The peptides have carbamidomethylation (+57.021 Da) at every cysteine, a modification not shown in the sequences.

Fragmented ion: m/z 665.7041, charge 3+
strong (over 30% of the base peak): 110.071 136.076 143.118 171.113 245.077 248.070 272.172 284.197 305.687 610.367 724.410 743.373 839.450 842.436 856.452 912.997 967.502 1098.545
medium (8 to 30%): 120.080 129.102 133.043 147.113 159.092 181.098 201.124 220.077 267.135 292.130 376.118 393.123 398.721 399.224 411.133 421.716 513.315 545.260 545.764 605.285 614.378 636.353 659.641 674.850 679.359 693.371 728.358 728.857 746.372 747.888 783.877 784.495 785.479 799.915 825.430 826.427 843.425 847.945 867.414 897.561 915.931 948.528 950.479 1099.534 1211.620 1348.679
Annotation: 110.07 is imm(H) | 143.12 is a2 | 171.11 is b2 | 272.17 is y2 | 284.20 is b3 | 305.69 is y5^2+ | 513.32 is y4 | 610.37 is y5 | 636.35 is b11^2+ | 674.85 is y11^2+ | 693.37 is b12^2+ | 724.41 is y6 | 743.37 is y12^2+ | 799.92 is y13^2+ | 847.95 is y14-NH3^2+ | 856.45 is y14^2+ | 897.56 is b8 | 913.00 is y15^2+ | 948.53 is y16^2+ | 950.48 is y8-NH3 | 967.50 is y8 | 1098.55 is y9 | 1211.62 is y10 | 1348.68 is y11
ID: VAILLHHIMQDNPQLPR
Confidence: 0.99
Modified residues: none
Monoisotopic mass: 1994.0884 Da
Observed mass: 1994.090 Da

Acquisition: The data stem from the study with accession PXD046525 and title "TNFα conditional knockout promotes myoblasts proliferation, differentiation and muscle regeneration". Species sampled: Mus musculus. Experimental condition: material: primary myoblasts; genotype: floxed control (Tnf flox); time: 2 days differentiation; extract: cytoplasmic protein fraction. Cleavage enzyme: trypsin. These are HCD spectra acquired on Orbitrap Exploris 480.